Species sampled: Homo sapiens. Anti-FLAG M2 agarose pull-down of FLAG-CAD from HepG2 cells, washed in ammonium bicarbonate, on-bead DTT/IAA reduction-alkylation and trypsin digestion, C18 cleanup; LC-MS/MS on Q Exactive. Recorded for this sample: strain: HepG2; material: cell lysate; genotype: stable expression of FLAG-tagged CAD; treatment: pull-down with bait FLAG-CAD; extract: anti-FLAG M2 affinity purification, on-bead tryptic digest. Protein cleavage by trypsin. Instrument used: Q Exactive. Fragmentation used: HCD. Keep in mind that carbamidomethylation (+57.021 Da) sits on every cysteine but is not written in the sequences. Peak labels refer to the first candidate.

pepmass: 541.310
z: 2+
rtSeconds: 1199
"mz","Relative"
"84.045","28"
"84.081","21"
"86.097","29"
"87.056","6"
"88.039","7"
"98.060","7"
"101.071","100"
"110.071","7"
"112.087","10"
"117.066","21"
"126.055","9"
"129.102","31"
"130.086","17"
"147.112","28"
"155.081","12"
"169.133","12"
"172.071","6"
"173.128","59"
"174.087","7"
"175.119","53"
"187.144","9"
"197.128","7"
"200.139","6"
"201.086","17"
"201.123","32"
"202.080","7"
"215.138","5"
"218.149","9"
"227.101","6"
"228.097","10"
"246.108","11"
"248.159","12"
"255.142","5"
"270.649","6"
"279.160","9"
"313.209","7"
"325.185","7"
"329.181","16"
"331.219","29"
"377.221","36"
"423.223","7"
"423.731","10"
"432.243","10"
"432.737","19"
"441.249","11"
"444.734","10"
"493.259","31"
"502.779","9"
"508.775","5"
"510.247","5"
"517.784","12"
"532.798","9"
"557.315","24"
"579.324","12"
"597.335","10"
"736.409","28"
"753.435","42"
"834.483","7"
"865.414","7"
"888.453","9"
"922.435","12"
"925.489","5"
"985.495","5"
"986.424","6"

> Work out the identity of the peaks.
Q immonium (101.071), a2 (173.128), y1 (175.119), y6 (753.435), y6^2 (377.221), b2 (201.123), L/I immonium (86.097), y2 (331.219), E-H2O immonium (84.045), y6-NH3 (736.409), y4 (557.315), y7-NH3^2 (432.737), b3 (329.181), internal-PV-CO (169.133), internal-PVPER (579.324), y7^2 (441.249), y7-H2O^2 (432.243), R-NH3 immonium (112.087), precursor-NH3^2 (532.798), y4^2 (279.160), internal-PVPE (423.223), internal-PV (197.128), y2-H2O (313.209), internal-QPV (325.185), y4-NH3^2 (270.649), internal-PE (227.101)

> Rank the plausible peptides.
SLQPVPERR
Conf.: 0.98

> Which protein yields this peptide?
Xaa-Pro aminopeptidase 3 (XPNPEP3, Q9NQH7), residues 32 to 40.

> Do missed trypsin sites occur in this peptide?
No cut occurred after R8, so the count is 1.